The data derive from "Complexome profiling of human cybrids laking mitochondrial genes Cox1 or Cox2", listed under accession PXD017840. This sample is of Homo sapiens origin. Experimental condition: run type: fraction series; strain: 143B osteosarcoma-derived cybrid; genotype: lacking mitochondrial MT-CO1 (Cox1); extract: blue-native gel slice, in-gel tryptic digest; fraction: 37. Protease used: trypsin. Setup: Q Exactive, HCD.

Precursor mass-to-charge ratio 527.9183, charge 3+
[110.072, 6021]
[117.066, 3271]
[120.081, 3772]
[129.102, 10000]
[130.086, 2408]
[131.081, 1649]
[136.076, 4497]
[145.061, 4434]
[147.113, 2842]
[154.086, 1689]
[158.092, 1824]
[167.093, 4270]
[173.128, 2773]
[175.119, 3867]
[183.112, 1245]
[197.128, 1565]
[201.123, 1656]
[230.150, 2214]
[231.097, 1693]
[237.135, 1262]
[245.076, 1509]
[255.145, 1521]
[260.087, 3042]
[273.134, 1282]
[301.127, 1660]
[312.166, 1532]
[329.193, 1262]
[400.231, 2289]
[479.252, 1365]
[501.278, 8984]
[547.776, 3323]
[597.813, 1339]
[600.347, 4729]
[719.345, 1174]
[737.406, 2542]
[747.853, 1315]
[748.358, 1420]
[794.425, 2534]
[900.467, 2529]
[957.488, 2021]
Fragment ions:
- y(1), 175.119
- y(3), 329.193
- y(4), 400.231
- y(5), 501.278
- y(6), 600.347
- y(7), 794.425
- y(8), 957.488
- y(8)(2+), 479.252
- y(9)(2+), 547.776
- y(12)(2+), 719.345
- y(13)(2+), 747.853
- b(2), 145.061
- b(3), 260.087
- y(1)-NH3, 158.092
- y(2)-NH3, 255.145
- y(3)-NH3, 312.166
- a(2), 117.066
- int(VT-CO), 173.128
- int(VT-H2O), 183.112
- int(VT), 201.123
- int(VH), 237.135
- int(DE), 245.076
- int(HY-CO), 273.134
- int(HY), 301.127
- Imm-H, 110.072
- Imm-Y, 136.076
- y(13)(2+) 13C, 748.358
Call: SGDEVHYH(cam)VTAGPR (weak) / SGDEVH(cam)YHVTAGPR (very weak)
The fragments leave the site open.
Neutral mass: 1580.733 Da